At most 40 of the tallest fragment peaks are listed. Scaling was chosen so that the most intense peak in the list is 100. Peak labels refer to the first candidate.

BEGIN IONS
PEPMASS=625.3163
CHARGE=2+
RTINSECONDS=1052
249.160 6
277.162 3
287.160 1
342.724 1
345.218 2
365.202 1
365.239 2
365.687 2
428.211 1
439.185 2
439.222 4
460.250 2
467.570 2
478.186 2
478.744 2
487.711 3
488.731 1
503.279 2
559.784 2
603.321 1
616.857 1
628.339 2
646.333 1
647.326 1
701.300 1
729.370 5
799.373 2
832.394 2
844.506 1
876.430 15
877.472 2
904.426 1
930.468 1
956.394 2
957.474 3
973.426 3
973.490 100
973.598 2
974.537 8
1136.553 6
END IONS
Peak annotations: a(2) = 249.160 | y(3) = 345.218 | y(4) = 460.250 | y(8)-17^2 = 478.744 | y(9)-18^2 = 559.784 | y(5) = 646.333 | y(6) = 729.370 | y(7) = 876.430 | y(8) = 973.490 | y(9) = 1136.553
Leading candidate: LYPFT(-18.01)WDAVR
Estimated probability: 0.90
Other contenders: none found
Elemental formula: C62H84N14O14; Theoretical neutral mass: 1248.6291 Da; Precursor mass error: -8.9 ppm; Explained intensity: 69%; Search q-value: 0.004; Species: Escherichia coli; Precursor neutral mass: 1248.618 Da

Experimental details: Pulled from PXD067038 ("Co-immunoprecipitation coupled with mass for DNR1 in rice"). Sample organism: Oryza sativa. Conditions of this sample: strain: Zhonghua 11; genotype: pAct::DNR1-Flag transgenic; treatment: anti-Flag co-immunoprecipitation of DNR1-Flag; extract: anti-Flag immunoprecipitate, gel band. Proteins were proteolysed with trypsin. Acquired on autoflex with CID.